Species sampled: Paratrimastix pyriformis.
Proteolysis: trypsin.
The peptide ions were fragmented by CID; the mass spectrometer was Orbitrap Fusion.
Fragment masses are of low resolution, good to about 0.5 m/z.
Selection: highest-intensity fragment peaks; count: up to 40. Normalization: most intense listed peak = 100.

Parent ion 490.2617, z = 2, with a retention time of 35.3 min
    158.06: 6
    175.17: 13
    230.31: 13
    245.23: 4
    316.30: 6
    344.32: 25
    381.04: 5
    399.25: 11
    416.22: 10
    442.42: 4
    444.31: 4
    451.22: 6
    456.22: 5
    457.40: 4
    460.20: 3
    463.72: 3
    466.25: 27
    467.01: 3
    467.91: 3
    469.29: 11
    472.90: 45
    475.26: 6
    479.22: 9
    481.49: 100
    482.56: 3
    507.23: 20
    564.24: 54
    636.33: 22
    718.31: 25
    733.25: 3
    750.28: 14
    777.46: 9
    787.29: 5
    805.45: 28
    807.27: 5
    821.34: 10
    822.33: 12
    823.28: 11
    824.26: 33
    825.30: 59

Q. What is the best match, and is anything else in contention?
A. [+229.1629]-NYGPGSR
How sure: 0.99

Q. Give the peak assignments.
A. y1-NH3+ 158.06, y1+ 175.17, y2-NH3+ 245.23, a1+ 316.30, b1+ 344.32, y4-NH3+ 399.25, y4+ 416.22, y5-NH3+ 456.22, y5+ 472.90, a2+ 479.22, precursor-H2O++ 481.49, b2+ 507.23, b3+ 564.24, y6+ 636.33, b5+ 718.31, a6+ 777.46, b6-H2O+ 787.29, b6+ 805.45